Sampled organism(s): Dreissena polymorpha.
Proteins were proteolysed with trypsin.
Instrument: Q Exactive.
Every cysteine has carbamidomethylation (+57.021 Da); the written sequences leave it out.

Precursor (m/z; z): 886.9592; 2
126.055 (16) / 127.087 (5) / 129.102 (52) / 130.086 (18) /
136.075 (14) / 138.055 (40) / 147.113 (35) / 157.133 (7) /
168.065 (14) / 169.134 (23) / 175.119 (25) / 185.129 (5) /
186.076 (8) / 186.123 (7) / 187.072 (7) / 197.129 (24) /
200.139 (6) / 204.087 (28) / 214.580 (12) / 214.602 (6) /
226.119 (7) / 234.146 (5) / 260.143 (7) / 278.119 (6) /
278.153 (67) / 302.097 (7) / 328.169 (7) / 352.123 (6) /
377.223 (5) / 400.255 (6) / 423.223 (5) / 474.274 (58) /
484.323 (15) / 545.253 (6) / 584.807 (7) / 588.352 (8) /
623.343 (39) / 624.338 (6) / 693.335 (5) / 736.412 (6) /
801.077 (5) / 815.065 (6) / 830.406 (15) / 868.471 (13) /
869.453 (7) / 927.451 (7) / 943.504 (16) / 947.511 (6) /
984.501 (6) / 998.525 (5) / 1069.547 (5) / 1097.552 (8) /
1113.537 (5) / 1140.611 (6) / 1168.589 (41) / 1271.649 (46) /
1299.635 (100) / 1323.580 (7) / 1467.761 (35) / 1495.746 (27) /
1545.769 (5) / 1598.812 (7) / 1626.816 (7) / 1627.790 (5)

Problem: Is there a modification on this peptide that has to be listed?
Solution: The answer is no.

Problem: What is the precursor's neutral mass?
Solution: M = (m/z − 1.00728) × 2 = 1771.904 Da.

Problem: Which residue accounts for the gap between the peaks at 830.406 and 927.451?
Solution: That is a gap of 97.045, so it matches proline (P) (residue mass 97.053).

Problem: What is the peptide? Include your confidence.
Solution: GEDATVTRPAVAMPVMK
Chance of being right: 0.98

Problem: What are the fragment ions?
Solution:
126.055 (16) [none] / 127.087 (5) [none] / 129.102 (52) [y(1)-H2O] / 130.086 (18) [y(1)-NH3] /
136.075 (14) [none] / 138.055 (40) [none] / 147.113 (35) [y(1)] / 157.133 (7) [none] /
168.065 (14) [none] / 169.134 (23) [PV-CO internal] / 175.119 (25) [none] / 185.129 (5) [none] /
186.076 (8) [none] / 186.123 (7) [none] / 187.072 (7) [b(2)] / 197.129 (24) [PV internal] /
200.139 (6) [none] / 204.087 (28) [none] / 214.580 (12) [none] / 214.602 (6) [none] /
226.119 (7) [none] / 234.146 (5) [none] / 260.143 (7) [y(2)-H2O] / 278.119 (6) [none] /
278.153 (67) [y(2)] / 302.097 (7) [b(3)] / 328.169 (7) [MPV internal] / 352.123 (6) [none] /
377.223 (5) [y(3)] / 400.255 (6) [none] / 423.223 (5) [none] / 474.274 (58) [y(4)] /
484.323 (15) [none] / 545.253 (6) [none] / 584.807 (7) [b(12)^2] / 588.352 (8) [none] /
623.343 (39) [none] / 624.338 (6) [none] / 693.335 (5) [none] / 736.412 (6) [y(14)^2] /
801.077 (5) [none] / 815.065 (6) [none] / 830.406 (15) [b(8)] / 868.471 (13) [none] /
869.453 (7) [none] / 927.451 (7) [b(9)] / 943.504 (16) [y(9)] / 947.511 (6) [none] /
984.501 (6) [none] / 998.525 (5) [none] / 1069.547 (5) [none] / 1097.552 (8) [b(11)] /
1113.537 (5) [none] / 1140.611 (6) [none] / 1168.589 (41) [b(12)] / 1271.649 (46) [a(13)] /
1299.635 (100) [b(13)] / 1323.580 (7) [none] / 1467.761 (35) [a(15)] / 1495.746 (27) [b(15)] /
1545.769 (5) [none] / 1598.812 (7) [a(16)] / 1626.816 (7) [b(16)] / 1627.790 (5) [none]

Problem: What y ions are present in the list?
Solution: y1, y2, y3, y4, y9 and y14.

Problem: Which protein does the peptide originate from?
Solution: methylmalonate-semialdehyde dehydrogenase (CoA acylating) (DPMN_094828, A0A9D4L5R8), residues 506 to 522.

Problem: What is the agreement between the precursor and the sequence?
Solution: The calculated m/z equals 886.9553; accordingly, the error equals +4.4 ppm.